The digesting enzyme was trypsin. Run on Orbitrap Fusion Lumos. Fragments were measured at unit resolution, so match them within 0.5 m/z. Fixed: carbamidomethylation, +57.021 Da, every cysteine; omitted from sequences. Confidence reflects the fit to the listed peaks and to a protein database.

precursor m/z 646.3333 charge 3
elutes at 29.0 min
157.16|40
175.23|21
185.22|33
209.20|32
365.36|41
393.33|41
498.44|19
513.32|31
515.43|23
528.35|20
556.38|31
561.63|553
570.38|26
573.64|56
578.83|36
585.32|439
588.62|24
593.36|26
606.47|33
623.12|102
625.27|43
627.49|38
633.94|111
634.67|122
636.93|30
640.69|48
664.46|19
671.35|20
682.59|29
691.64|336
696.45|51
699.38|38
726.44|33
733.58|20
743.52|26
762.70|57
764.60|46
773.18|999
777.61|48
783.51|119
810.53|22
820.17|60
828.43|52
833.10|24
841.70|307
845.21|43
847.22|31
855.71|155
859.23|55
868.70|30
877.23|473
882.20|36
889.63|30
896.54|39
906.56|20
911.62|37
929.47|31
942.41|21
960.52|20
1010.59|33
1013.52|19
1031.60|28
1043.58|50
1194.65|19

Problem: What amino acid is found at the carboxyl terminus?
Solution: Arginine, R.

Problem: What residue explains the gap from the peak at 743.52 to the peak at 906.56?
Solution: The distance between the peaks is 163.04, which fits the residue mass of tyrosine (Y), 163.06.

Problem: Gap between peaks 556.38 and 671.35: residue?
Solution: Delta = 114.97; match: aspartate (D) (residue mass 115.03).

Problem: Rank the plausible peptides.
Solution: AIAHYDTSTAYVEALRR (confidence 0.99)

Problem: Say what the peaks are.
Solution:
  175.23 y1
  185.22 b2
  393.33 b4
  515.43 y4
  556.38 b5
  561.63 y14+++
  585.32 y15+++
  623.12 y16+++
  633.94 y11++
  671.35 b6
  691.64 y12++
  726.44 y6-NH3
  743.52 y6
  773.18 y13++
  841.70 y14++
  877.23 y15++
  906.56 y7
  942.41 b9-H2O
  960.52 b9
  1031.60 b10
  1194.65 b11

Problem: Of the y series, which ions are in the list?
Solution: y1, y4, y6, y7, y11, y12, y13, y14, y15 and y16.

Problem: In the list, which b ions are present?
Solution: b2, b4, b5, b6, b9, b10 and b11.

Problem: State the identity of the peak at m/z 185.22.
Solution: m/z 185.22 is b2: the first 2 residues (AI), charge 1+.

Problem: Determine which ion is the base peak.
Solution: Identity of m/z 773.18: y13++ - the last 13 residues (YDTSTAYVEALRR), charge 2+.